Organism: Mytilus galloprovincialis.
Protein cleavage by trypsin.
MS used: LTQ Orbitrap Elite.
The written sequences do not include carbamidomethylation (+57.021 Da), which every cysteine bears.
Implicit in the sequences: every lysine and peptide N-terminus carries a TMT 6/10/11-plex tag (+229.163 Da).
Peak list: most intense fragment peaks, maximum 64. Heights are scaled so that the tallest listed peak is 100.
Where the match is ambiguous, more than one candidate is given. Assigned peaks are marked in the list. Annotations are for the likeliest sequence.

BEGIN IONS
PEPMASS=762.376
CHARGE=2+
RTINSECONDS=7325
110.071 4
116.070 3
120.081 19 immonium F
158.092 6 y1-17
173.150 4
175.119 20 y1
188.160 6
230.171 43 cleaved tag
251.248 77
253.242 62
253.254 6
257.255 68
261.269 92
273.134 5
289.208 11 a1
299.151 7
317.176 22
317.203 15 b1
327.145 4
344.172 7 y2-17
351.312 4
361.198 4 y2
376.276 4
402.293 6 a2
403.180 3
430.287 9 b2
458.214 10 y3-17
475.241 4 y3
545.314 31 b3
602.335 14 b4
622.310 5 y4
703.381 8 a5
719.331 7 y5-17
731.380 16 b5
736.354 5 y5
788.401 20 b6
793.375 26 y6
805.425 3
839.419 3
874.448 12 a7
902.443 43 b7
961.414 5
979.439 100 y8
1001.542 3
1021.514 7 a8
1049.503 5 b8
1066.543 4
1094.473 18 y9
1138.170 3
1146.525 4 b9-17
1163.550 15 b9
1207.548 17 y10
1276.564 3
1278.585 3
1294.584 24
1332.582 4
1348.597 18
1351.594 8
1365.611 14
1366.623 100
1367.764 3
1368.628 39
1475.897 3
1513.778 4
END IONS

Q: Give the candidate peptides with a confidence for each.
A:
* SLDGEGNFNWR, very high